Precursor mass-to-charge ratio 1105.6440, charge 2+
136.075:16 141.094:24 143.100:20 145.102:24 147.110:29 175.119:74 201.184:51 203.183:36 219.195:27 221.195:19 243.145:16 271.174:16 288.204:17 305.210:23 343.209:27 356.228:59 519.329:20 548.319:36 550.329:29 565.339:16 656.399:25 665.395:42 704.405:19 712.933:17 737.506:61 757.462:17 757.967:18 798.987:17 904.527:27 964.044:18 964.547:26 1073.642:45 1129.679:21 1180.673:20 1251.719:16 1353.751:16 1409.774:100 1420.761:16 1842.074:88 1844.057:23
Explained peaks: 175.119 is y1 +R, 288.204 is y2 +I, 550.329 is y4 +YV, 737.506 is b1 +(itraq8)-K(itraq8), 1129.679 is b5, 665.395 is b7++ +IS, 757.462 is b9++ +IA, 271.174 is y2-NH3, 704.405 is y6-CH4SO, 904.527 is y8-CH4SO, 1180.673 is y10-CH4SO, 1409.774 is y13-CH4SO, 656.399 is b7-H2O++, 712.933 is b8-H2O++, 1073.642 is p-CH4SO++, 136.075 is Imm-Y, 305.210 is intact tag, 757.967 is b9++ 13C
Candidate sequences: {"(itraq8)-K(itraq8)GTAYISIAM(ox)YVIR": "99%"}
Modifications: an iTRAQ 8-plex tag on the N-terminus, an iTRAQ 8-plex tag on K1 and oxidation on M10 | Molecular formula: C87[13C]14H168N24[15N]2O26S | Calculated monoisotopic mass: 2209.2754 Da | Precursor mass error: -0.9 ppm | Bond coverage: 7 of 13 | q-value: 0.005 | Protein's organism: Phaeodactylum tricornutum | Observed mass: 2209.273 Da

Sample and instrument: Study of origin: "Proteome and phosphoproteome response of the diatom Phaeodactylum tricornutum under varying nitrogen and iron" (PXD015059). Derived from Phaeodactylum tricornutum. Conditions of this sample: material: cells. Proteins were digested with trypsin. Source instrument: LTQ Orbitrap Velos.